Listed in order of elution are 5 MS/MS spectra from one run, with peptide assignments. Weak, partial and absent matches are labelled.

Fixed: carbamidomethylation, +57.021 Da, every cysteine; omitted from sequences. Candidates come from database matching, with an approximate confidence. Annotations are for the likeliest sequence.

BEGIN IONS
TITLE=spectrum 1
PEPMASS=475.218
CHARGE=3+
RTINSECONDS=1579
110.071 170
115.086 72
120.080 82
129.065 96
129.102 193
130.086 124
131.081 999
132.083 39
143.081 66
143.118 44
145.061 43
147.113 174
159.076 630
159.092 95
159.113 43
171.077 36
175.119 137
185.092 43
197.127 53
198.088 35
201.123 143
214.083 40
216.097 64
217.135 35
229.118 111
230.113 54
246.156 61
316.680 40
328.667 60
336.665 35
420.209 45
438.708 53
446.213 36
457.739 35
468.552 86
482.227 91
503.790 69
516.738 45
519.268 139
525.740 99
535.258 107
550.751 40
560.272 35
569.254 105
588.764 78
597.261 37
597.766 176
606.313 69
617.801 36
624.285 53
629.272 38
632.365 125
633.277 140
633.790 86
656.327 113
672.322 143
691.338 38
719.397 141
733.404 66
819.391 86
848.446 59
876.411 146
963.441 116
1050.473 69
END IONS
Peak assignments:
- 131.081: a2
- 159.076: b2
- 597.766: y11^2+
- 110.071: imm. H
- 876.411: y7
- 672.322: y5
- 633.277: y12^2+
- 175.119: y1
- 963.441: y8
- 535.258: y4
- 569.254: y10^2+
- 525.740: y9^2+
- 129.065: int. AG
- 159.092: imm. W
- 482.227: y8^2+
- 819.391: y6
- 120.080: imm. F
- 588.764: y11-H2O^2+
- 115.086: int. AA-CO
- 1050.473: y9
- 143.081: int. AA
- 216.097: int. AGS
- 246.156: y2
- 230.113: b3
- 438.708: y7^2+
- 624.285: y12-H2O^2+
- 516.738: y9-H2O^2+
- 145.061: int. GS
- 132.083: a2 M+1
- 336.665: y5^2+
- 198.088: int. AGS-H2O
Call: SAAGSSSGFHSW(ox)AR
Estimated confidence: very low, 35%
Competing matches: SAAGSSSGFH(ox)SWAR (very low, 35%); something unlisted (very low, 30%)
The doubt is over which residue is modified.

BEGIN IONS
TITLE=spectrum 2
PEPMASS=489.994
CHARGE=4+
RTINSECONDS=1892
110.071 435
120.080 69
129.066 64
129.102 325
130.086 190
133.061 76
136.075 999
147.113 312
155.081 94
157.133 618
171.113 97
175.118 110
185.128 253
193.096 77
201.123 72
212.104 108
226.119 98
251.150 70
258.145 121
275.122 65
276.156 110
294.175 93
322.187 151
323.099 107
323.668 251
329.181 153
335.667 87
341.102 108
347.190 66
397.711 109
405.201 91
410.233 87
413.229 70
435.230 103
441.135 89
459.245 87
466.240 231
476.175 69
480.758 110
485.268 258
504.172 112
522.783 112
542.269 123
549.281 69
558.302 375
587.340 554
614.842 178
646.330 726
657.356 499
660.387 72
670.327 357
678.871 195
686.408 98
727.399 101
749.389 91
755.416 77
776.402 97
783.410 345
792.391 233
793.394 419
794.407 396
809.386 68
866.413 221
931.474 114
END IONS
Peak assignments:
- 136.075: imm. Y
- 157.133: int. AI-CO
- 657.356: y6
- 110.071: imm. H
- 794.407: y7
- 558.302: y10^2+
- 129.102: y1-H2O
- 147.113: y1
- 485.268: y14^3+
- 185.128: int. AI
- 466.240: y8^2+
- 678.871: y13^2+
- 130.086: y1-NH3
- 614.842: y11^2+
- 329.181: y6^2+
- 322.187: int. AIH
- 258.145: y2-H2O
- 931.474: y8
- 504.172: b4
- 522.783: y9^2+
- 276.156: y2
- 397.711: y7^2+
- 212.104: int. PN
- 323.099: b3-H2O
- 727.399: y14^2+
- 226.119: int. PGA
- 776.402: y7-H2O
- 171.113: int. VA
- 155.081: int. PG
- 410.233: y11^3+
- 459.245: int. AIHH
- 251.150: int. IH
- 476.175: a4
- 347.190: y3
- 275.122: int. HH
- 129.066: int. GA
Call: DQN(-nh3)YPGAIAIHHPNVAEK
Estimated confidence: low, 50%
Competing matches: DQ(-nh3)NYPGAIAIHHPNVAEK (very low, 20%); something unlisted (very low, 30%)
The doubt is over which residue is modified.

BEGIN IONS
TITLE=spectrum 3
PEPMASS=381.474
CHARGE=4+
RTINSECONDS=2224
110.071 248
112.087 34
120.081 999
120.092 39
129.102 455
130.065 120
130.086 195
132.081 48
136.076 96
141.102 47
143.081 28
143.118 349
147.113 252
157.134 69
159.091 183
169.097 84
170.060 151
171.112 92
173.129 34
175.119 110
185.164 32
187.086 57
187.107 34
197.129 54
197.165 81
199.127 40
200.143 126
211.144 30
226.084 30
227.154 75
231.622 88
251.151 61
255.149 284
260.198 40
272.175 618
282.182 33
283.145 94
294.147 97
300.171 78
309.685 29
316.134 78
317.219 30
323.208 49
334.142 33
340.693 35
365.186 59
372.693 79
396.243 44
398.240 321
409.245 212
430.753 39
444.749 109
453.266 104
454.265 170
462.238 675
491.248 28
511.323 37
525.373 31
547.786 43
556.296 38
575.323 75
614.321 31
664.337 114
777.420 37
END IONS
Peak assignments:
- 120.081: imm. F
- 129.102: y1-H2O
- 147.113: y1
- 110.071: imm. H
- 130.086: y1-NH3
- 454.265: y4-NH3
- 444.749: b8-NH3^2+
- 453.266: b8^2+
- 323.208: b6-NH3^2+
- 141.102: b3-H2O^2+
- 396.243: b7^2+
- 547.786: y9-NH3^2+
- 260.198: y2
- 556.296: y9^2+
- 282.182: b3-NH3
- 525.373: b5
- 309.685: y5^2+
- 491.248: y8-NH3^2+
Call: KIGILHENFQT(-h2o)LK
Estimated confidence: fairly high, 85%
Competing matches: something unlisted (very low, 15%)
Elemental formula: C71H115N19O18
Calculated monoisotopic mass: 1521.8667 Da
Explained intensity: 36%
Cleavages seen: 6 of 12

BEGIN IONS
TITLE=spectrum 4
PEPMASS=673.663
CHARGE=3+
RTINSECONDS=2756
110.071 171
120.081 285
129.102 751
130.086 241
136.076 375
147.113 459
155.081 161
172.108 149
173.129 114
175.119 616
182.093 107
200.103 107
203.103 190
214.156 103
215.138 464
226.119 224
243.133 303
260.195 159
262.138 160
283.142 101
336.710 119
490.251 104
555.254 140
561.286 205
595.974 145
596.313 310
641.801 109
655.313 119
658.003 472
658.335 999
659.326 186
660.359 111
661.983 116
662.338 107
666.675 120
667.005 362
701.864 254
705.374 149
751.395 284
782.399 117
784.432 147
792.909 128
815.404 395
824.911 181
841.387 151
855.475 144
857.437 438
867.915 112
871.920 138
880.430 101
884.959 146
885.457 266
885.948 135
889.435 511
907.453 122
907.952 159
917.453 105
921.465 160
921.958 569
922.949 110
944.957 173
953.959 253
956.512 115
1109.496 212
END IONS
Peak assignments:
- 129.102: a1
- 147.113: y1
- 136.076: imm. Y
- 120.081: imm. F
- 130.086: y1-NH3
- 1109.496: y9
- 110.071: imm. H
- 555.254: y9^2+
- 782.399: b6
- 867.915: y14^2+
- 922.949: y15-H2O^2+
Call: (carb)-LQFHNVKPECLDAYNK
Estimated confidence: very low, 35%
Competing matches: something unlisted (medium, 65%)

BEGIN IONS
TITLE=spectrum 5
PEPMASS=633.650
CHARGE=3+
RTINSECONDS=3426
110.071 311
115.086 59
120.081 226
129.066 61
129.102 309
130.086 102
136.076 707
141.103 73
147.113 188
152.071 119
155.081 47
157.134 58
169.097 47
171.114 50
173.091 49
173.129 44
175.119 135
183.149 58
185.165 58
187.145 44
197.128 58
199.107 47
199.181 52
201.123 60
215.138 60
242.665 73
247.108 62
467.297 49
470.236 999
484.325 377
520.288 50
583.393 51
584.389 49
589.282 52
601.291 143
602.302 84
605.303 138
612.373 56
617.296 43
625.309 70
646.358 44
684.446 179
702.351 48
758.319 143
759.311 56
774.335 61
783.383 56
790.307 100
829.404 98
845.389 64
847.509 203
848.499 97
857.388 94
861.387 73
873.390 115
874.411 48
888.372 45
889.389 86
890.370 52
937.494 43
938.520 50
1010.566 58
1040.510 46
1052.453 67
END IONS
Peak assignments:
- 136.076: imm. Y
- 484.325: y4
- 847.509: y7
- 684.446: y6
- 175.119: y1
- 790.307: b6
- 889.389: b7
- 861.387: a7
- 242.665: y4^2+
- 1052.453: b8
- 1010.566: y8
- 583.393: y5
- 467.297: y4-NH3
Call: RGW(diox)DENVYYTVPLVR
Estimated confidence: medium, 75%
Competing matches: something unlisted (very low, 25%)

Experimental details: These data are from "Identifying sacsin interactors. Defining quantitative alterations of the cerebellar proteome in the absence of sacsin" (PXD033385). Species in the dataset: Homo sapiens and Mus musculus. Experimental condition: strain: C57BL/6; material: cerebellum; genotype: Sacs knockout; extract: whole tissue lysate (8 M urea); method: Orbitrap Exploris 480. Enzyme: trypsin. The technique used to fragment the peptides was HCD.